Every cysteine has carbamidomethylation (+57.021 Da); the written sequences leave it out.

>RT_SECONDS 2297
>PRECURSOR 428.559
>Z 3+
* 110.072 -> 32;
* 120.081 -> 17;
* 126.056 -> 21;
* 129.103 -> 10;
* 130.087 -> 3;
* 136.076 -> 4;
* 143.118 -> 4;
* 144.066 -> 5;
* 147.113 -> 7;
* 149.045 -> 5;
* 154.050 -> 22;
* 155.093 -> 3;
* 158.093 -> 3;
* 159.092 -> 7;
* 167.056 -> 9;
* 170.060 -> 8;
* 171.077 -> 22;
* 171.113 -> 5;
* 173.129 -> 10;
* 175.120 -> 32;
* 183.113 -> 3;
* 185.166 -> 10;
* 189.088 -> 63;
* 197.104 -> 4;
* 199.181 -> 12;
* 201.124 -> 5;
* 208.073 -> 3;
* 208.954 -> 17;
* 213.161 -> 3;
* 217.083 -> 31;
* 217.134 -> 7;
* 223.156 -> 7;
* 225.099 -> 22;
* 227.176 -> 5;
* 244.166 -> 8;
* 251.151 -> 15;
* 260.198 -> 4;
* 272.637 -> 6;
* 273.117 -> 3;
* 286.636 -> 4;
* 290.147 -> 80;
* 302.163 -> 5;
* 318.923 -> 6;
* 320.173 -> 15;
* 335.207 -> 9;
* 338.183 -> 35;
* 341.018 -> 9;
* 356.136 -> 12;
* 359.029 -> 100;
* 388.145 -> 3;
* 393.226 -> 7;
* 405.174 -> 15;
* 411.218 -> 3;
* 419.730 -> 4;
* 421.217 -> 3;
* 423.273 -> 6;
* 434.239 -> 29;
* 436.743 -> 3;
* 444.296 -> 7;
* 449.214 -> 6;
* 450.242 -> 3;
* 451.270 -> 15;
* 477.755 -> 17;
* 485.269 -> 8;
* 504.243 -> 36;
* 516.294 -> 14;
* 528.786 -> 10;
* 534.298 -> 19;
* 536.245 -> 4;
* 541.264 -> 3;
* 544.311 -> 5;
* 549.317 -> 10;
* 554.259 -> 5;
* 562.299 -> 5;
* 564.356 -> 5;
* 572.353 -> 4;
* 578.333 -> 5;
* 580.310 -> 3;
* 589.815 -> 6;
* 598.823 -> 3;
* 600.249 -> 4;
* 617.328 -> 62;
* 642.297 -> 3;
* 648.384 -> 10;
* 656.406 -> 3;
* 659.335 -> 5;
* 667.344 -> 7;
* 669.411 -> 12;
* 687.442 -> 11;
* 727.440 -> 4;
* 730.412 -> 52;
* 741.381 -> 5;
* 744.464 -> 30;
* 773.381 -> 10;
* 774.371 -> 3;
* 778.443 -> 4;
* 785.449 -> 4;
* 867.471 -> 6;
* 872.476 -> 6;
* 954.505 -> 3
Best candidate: SELSHLIVDDR [secure]
Calculated monoisotopic mass: 1282.6517 Da; Explained intensity: 54%; Cleavages seen: 10 of 10; From protein: Carbohydrate sulfotransferase 12 (CHST12, Q9NRB3); Residues: 152-162; Neutral mass: 1282.655 Da; Stretches of unproven order: none
Labelled peaks: 110.072 (immonium H), 158.093 (y1-NH3), 173.129 (int(LS-CO)), 175.120 (y1), 183.113 (int(LS-H2O)), 185.166 (int(IV-CO)), 189.088 (a2), 197.104 (int(SH-CO)), 199.181 (int(LI-CO)), 201.124 (int(LS)), 213.161 (int(IV)), 217.083 (b2), 223.156 (int(HL-CO)), 225.099 (int(SH)), 227.176 (int(LI)), 251.151 (int(HL)), 273.117 (y2-NH3), 290.147 (y2), 320.173 (int(LSH-H2O)), 338.183 (int(LSH)), 388.145 (y3-NH3), 405.174 (y3), 434.239 (y7 2+), 451.270 (int(LSHL)), 477.755 (y8 2+), 504.243 (y4), 534.298 (y9 2+), 536.245 (b5-H2O), 554.259 (b5), 589.815 (y10-H2O 2+), 598.823 (y10 2+), 617.328 (y5), 667.344 (b6), 730.412 (y6), 867.471 (y7), 954.505 (y8)

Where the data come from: organism=Homo sapiens. The spectra were recorded with HCD fragmentation.